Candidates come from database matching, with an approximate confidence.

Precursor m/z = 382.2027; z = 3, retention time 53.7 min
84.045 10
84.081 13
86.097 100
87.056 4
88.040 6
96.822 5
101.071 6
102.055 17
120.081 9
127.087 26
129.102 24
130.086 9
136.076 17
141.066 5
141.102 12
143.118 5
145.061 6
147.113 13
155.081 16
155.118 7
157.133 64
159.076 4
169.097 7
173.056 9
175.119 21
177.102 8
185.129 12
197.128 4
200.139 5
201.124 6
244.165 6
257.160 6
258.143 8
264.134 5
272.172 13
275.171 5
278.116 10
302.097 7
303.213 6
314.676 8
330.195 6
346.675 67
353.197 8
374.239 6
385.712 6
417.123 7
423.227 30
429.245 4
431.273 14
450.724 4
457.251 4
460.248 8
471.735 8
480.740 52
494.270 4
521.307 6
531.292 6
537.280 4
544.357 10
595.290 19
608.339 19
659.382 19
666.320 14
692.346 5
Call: ALDGEDIQKR - high
Modified residues: none
Error: -1.9 ppm
Matched intensity: 51%
Backbone bonds with an ion: 8 of 9
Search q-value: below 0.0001
Order not shown by the fragments: G4-E5
Peak annotations:
| m/z | ion |
|---|---|
| 86.097 | imm(L/I) |
| 157.133 | a_2 |
| 480.740 | y_8^2 |
| 423.227 | y_7^2 |
| 175.119 | y_1 |
| 659.382 | y_5 |
| 102.055 | imm(E) |
| 431.273 | y_3 |
| 84.081 | imm(K-17) |
| 185.129 | b_2 |
| 544.357 | y_4 |
| 84.045 | imm(E-18) |
| 173.056 | internal-DG |
| 471.735 | y_8-18^2 |
| 417.123 | internal-DGED |
| 302.097 | internal-DGE |
| 330.195 | y_5^2 |
| 101.071 | imm(Q) |
| 303.213 | y_2 |
| 385.712 | y_6-18^2 |
| 257.160 | internal-QK |
| 88.040 | imm(D) |
| 145.061 | internal-DG-28 |
| 537.280 | y_9^2 |

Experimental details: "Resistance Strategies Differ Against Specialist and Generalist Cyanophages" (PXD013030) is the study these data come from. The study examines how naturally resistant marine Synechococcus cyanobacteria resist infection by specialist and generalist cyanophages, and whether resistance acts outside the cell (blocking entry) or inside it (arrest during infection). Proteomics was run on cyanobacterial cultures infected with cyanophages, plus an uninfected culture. The sample: organism: Synechococcus; treatment: cyanophage infection. Peptides were produced with trypsin as the protease. Instrument: Q Exactive; fragmentation: HCD.